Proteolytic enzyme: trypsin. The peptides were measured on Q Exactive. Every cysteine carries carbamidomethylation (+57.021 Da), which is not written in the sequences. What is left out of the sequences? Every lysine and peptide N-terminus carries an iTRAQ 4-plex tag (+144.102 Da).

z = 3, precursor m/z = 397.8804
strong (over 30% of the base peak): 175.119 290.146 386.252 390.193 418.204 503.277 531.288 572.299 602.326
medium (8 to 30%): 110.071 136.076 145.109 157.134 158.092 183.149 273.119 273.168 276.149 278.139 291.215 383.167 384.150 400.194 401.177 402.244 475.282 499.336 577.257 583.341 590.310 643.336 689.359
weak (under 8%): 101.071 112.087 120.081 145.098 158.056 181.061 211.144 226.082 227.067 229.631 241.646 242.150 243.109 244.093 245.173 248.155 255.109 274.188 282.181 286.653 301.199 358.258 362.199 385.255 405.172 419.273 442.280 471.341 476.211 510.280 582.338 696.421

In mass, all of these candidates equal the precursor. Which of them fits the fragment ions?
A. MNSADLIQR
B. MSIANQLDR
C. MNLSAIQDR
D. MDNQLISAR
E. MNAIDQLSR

Answer: C

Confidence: very high
Peak identities: y1 +R = 175.119; y2 +D = 290.146; y3 +Q = 418.204; y4 +I = 531.288; y5 +A = 602.326; y6 +S = 689.359; b1 +M = 276.149; b2 +N = 390.193; b3 +L = 503.277; b4 +S = 590.310; y1-17 = 158.092; y2-17 = 273.119; y3-18 = 400.194; y3-17 = 401.177; b4-18 = 572.299; b5-18 = 643.336; a1 = 248.155; a2 = 362.199; a3 = 475.282; int. IQ = 242.150; int. QD = 244.093; imm Q = 101.071; imm R-17 = 112.087; tag ion = 145.109